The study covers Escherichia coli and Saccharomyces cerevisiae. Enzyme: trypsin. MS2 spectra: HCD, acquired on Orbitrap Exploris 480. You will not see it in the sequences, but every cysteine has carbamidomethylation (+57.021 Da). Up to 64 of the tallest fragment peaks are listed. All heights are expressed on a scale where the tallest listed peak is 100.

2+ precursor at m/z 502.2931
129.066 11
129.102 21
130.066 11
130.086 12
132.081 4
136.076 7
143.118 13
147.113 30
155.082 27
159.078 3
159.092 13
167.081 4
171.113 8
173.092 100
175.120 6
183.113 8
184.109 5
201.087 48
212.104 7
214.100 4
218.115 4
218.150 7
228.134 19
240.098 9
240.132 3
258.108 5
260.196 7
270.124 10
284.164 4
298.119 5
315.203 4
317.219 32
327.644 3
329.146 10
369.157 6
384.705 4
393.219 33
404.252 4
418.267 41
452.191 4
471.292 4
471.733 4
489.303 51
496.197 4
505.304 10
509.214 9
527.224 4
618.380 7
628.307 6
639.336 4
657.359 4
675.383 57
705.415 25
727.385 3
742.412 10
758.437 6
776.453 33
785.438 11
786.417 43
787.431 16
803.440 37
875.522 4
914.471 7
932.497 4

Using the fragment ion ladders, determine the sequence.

The neutral mass is 1002.572 Da for the 2+ precursor at m/z 502.2931.

Start at 19.018 (water plus a proton) and follow the y series from the C-terminus:
y1 147.113: +128.095 = K
y2 218.150: +71.037 = A
y3 317.219: +99.069 = V
y4 404.252: +87.033 = S
y5 505.304: +101.052 = T
y6 618.380: +113.076 = L/I
y7 705.415: +87.035 = S
y8 776.453: +71.038 = A
y9 875.522: +99.069 = V
Taking the last y ion from MH+ leaves 128.06 = perhaps Q, or A + G (order unknown)

b ladder as read from the N-terminus, with a proton (1.007) as the base:
b? 129.066: +128.059 = perhaps Q, or A + G (order unknown)
b? 228.134: +99.068 = V

Partial sequence: [gap 128.059]VASLTSVAK. Any L could be I.

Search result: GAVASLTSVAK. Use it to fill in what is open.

GA accounts for the 128.059 gap (calc. 128.059).
Total: 1002.571 Da calculated, 1002.572 Da from the precursor.

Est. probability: 99%
Labelled peaks:
ion	m/z
b2	129.066
y1-H2O	129.102
y1-NH3	130.086
y1	147.113
y2	218.150
b3	228.134
y3	317.219
y4	404.252
y5	505.304
y6	618.380
y7	705.415
y8-H2O	758.437
y8	776.453
y9	875.522
Probably mixed in: AEQWATGLK/2 at m/z 502.26, with b2 201.087, y2 260.196, b3 329.146, y4 418.267, y5 489.303, y6 675.383, y7 803.440